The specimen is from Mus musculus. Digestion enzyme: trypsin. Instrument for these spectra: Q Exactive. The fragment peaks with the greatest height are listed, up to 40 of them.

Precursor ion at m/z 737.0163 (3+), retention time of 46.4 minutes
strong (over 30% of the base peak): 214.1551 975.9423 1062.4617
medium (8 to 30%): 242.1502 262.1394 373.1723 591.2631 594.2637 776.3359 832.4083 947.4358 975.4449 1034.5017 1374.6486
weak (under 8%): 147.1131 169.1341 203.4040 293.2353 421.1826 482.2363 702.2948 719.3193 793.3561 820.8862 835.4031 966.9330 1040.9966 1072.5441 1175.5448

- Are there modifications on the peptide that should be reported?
  Yes, it bears carbamidomethylation on the N-terminus.

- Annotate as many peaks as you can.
    147.1131 y(1)
  214.1551 a(2)
  242.1502 b(2)
  262.1394 y(2)
  373.1723 y(3)-H2O
  482.2363 b(8)²⁺
  591.2631 y(5)
  702.2948 y(6)-NH3
  719.3193 y(6)
  832.4083 y(7)
  835.4031 b(7)
  947.4358 y(8)
  975.4449 y(17)-H2O²⁺
  975.9423 y(17)-NH3²⁺
  1034.5017 b(9)
  1040.9966 y(18)²⁺
  1062.4617 y(9)
  1175.5448 y(10)
  1374.6486 y(12)

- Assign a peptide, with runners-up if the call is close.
  (+57.02)-ALQEAHQQALDDLQAEEDK [0.90]

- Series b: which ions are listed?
  b2, b7, b8 and b9.

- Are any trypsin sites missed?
  It has none.

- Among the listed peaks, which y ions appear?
  y1, y2, y5, y6, y7, y8, y9, y10, y12 and y18.

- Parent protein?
  Myosin-6 (Myh6, Q02566), residues 1000 to 1018 (other genes whose proteins hold it: 1).